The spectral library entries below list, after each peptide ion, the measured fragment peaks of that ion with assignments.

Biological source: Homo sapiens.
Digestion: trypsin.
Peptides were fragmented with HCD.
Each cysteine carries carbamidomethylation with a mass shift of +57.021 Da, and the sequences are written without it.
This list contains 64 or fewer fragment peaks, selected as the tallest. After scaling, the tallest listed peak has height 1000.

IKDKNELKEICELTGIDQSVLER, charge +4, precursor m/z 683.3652
BEGIN PEAKS
197.128:68;
201.123:62 = ID-28 internal;
229.118:63 = ID internal;
242.185:82 = b2;
243.133:66 = EL internal;
244.092:182 = NE internal;
244.165:242;
255.150:68;
261.123:57;
272.175:89;
286.140:59 = GID internal;
287.136:73 = y2-17;
290.080:232 = CE internal;
304.161:196 = y2;
311.171:84;
357.208:62 = b3;
374.205:55;
387.184:55 = TGID internal;
398.188:72;
400.176:160;
403.165:157 = EIC internal;
417.245:618 = y3;
429.088:67;
516.312:444 = y4;
545.253:164;
554.327:237;
572.301:91 = b14^3;
579.975:54;
585.337:61 = y5-18;
602.318:59;
603.346:1000 = y5;
623.310:55;
652.299:52;
653.393:57;
686.859:60;
687.317:65;
714.384:266 = y6-17;
728.390:91 = b6;
731.401:419 = y6;
750.887:173 = b12^2;
752.470:88;
769.926:84;
773.382:68;
786.389:59;
793.428:61;
799.358:67;
807.433:89 = b13^2;
828.421:162 = y7-18;
830.400:67;
841.466:164 = b7;
846.428:834 = y7;
857.953:85 = b14^2;
877.462:148 = b15-18^2;
882.408:74;
882.907:90;
886.465:445 = b15^2;
898.436:80;
969.571:55 = b8;
984.517:70;
988.600:69;
1016.537:175 = y9;
1099.584:60 = y10-18;
1117.587:71 = y10;
2547.512:59
END PEAKS
Confidence in the match: 0.99